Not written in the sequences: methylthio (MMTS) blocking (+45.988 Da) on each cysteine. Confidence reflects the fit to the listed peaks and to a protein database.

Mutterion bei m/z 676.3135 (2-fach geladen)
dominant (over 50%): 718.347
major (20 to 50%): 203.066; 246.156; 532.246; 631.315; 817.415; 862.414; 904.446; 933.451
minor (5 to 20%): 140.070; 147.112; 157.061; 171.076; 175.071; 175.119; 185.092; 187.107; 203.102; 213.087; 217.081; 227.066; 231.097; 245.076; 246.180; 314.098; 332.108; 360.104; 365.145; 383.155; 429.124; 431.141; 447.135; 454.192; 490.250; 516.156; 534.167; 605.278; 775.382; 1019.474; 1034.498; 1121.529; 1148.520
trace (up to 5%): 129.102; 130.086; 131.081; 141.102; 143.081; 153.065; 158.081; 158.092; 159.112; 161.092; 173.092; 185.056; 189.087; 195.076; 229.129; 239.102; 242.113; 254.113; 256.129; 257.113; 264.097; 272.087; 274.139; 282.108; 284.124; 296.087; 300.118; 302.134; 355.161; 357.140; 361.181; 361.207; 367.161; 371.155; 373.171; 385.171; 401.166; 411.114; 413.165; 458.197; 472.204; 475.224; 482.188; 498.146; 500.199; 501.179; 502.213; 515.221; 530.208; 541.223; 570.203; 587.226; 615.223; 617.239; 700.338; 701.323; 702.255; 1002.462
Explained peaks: 147.112 is y1, 246.180 is y2, 361.207 is y3, 490.250 is y4, 605.278 is y5, 775.382 is y7, 862.414 is y8, 933.451 is y9, 1034.498 is y10, 1121.529 is y11, 231.097 is b2, 129.102 is y1-H2O, 130.086 is y1-NH3, 213.087 is b2-H2O, 300.118 is b3-H2O, 401.166 is b4-H2O, 472.204 is b5-H2O, 203.102 is a2
Leading candidate: ETSTASVADEDVK (very strong, 99%)
Calculated monoisotopic mass: 1350.6151 Da
Precursor mass error: -1.9 ppm
Explained intensity: 18%
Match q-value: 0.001
Protein match: Protein transport protein sec16 (AXG93_2490s1400, A0A176W5R0)
Species: Marchantia polymorpha
Observed mass: 1350.612 Da
Order not fixed by the main ion series: E1-T2, V7-A8
Likely also present: SDEDSVSVGNDAR [z=2] - 175.119 is y1, 203.066 is b2, 246.156 is y2, 332.108 is b3, 361.181 is y3, 447.135 is b4, 475.224 is y4, 532.246 is y5, 534.167 is b5, 631.315 is y6, 718.347 is y7, 817.415 is y8, 904.446 is y9, 1019.474 is y10, 1148.520 is y11

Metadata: The biological material was derived from Marchantia polymorpha. Protein digestion was performed with trypsin. The instrument in this experiment was Orbitrap Exploris 480; ions were fragmented by HCD.